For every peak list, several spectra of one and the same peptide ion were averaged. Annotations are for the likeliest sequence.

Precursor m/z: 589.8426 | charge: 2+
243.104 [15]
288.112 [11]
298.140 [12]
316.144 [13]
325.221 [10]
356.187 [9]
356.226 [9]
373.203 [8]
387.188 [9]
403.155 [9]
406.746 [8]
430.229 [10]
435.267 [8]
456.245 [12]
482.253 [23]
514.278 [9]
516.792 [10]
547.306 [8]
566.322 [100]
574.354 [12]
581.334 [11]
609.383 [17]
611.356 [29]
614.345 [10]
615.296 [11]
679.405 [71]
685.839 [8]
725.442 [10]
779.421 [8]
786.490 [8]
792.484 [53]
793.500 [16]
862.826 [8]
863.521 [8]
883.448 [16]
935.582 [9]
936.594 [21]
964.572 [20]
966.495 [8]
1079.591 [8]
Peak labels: 566.32 -> y5, 679.41 -> y6, 792.48 -> y7, 482.25 -> b5-H2O, 964.57 -> y9, 793.50 -> y7 M+1, 243.10 -> y2, 316.14 -> b3, 298.14 -> b3-H2O, 288.11 -> int(DTA), 356.19 -> y3, 387.19 -> b4, 1079.59 -> y10, 863.52 -> y8
Suggested sequence: VDTALLPLLSH
Conf.: 0.99
Modified residues: none
Formula: C54H91N13O16
Bond coverage: 8 of 10
Stretches of unproven order: P7-L8, S10-H11

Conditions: Biological source: Zea mays. The peptide ions were fragmented by CID.